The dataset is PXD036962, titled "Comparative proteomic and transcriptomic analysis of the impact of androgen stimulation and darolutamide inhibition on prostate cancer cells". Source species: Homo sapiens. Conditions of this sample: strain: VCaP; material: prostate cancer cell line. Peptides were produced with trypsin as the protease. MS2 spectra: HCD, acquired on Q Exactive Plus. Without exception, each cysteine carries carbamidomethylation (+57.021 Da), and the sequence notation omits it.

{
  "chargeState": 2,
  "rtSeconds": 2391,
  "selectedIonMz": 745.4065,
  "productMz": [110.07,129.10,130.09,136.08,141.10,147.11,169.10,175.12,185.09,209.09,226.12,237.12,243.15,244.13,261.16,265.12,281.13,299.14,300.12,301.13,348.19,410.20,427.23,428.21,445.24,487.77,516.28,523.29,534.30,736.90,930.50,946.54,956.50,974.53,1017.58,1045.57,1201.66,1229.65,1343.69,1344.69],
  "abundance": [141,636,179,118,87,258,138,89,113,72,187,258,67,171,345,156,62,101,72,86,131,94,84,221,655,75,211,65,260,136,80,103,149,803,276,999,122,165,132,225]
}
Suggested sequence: TYLRPITEAPSNK (high)
Molecular formula: C66H108N18O21
Calculated mass: 1488.7936 Da
Matched intensity: 87%
Bond coverage: 7 of 12
Observed mass: 1488.798 Da
Ion assignments:
ion	m/z
y1-H2O	129.10
y1-NH3	130.09
imm Y	136.08
AP-CO internal	141.10
y1	147.11
AP internal	169.10
PS internal	185.09
a2	237.12
y2-H2O	243.15
y2-NH3	244.13
y2	261.16
b2	265.12
PSN-H2O internal	281.13
PSN internal	299.14
y3	348.19
y4-H2O	427.23
y4-NH3	428.21
y4	445.24
b8++	487.77
y5	516.28
b9++	523.29
b4	534.30
precursor-NH3++	736.90
a8	946.54
y9	956.50
b8	974.53
a9	1017.58
b9	1045.57
a11	1201.66
b11	1229.65
b12	1343.69